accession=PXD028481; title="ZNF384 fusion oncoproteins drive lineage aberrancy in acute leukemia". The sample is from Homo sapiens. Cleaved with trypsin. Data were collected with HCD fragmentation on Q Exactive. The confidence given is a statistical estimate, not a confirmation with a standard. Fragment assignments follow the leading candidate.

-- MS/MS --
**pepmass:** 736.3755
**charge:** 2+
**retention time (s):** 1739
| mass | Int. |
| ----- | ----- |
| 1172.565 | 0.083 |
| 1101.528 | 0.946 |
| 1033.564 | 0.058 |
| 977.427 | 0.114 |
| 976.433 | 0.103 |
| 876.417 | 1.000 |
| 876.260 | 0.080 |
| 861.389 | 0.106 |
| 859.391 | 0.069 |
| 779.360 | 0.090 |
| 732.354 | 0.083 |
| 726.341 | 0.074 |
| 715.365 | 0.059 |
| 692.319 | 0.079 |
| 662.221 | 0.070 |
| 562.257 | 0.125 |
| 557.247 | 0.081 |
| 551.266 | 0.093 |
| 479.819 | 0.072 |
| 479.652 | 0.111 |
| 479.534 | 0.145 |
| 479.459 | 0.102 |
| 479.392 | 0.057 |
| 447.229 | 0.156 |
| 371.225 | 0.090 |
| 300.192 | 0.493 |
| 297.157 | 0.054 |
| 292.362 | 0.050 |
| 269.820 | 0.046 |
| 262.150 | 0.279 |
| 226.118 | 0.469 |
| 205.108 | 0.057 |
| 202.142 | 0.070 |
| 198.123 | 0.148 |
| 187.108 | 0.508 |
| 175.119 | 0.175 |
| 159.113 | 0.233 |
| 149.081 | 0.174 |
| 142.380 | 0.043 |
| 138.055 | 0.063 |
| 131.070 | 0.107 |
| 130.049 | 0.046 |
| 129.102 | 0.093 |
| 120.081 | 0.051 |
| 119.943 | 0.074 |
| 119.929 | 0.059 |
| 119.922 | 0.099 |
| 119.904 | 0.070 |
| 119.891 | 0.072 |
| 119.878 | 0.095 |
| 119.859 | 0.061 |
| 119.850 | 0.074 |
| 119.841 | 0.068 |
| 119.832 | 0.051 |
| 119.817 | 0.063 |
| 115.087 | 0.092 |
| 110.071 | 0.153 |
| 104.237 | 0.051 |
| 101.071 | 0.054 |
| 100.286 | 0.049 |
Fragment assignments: 101.071 = Q immonium, 159.113 = a2, 175.119 = y1, 187.108 = b2, 198.123 = internal-PQ-28, 226.118 = internal-PQ, 297.157 = internal-APQ, 300.192 = b3, 371.225 = b4, 551.266 = y10^2+, 779.360 = y7, 859.391 = y8-17, 876.417 = y8, 1101.528 = y10, 1172.565 = y11
Candidate peptides:
#1 SVLAPQPSTSNSQR	high
Theoretical neutral mass: 1470.7427 Da | Precursor error: -4.2 ppm | Explained intensity: 54% | Bond coverage: 6 of 13 | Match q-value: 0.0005